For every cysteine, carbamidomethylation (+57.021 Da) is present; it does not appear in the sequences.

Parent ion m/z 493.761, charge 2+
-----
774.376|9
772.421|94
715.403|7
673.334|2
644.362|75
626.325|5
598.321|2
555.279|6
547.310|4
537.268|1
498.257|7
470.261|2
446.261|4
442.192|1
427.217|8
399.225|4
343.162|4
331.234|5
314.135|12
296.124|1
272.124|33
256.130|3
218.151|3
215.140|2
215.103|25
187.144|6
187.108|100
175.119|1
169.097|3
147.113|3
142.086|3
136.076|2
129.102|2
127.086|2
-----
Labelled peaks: y1 +K 147.11 | y2 +A 218.15 | y3 +L 331.23 | y4 +D 446.26 | y5 +T 547.31 | y6 +P 644.36 | y7 +A 715.40 | y8 +G 772.42 | b2 +DV 215.10 | b3 +G 272.12 | b4 +A 343.16 | y1-H2O 129.10 | a2 187.11 | int AP 169.10 | int PTD-H2O 296.12 | int PTD 314.14 | int PTDL 427.22 | int PTDLA 498.26
Rank 1: DVGAPTDLAK
P(correct): 0.99
Modified residues: none
Elemental formula: C42H71N11O16
Calculated mass: 985.5080 Da
Intensity explained: 88%
Backbone bonds with an ion: 8 of 9
Neutral mass: 985.507 Da
Residues the ladder does not order: D1-V2

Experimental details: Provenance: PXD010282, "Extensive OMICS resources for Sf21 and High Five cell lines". The study's record names Spodoptera frugiperda and Trichoplusia ni. Sample details: strain: High Five; material: cells; extract: tryptic peptides, high pH reversed-phase prefractionated; method: MaxQuant Andromeda peak list, HCD FTMS. Proteolysis was carried out with trypsin. Charge deconvolution was applied to those fragments whose charge was readable.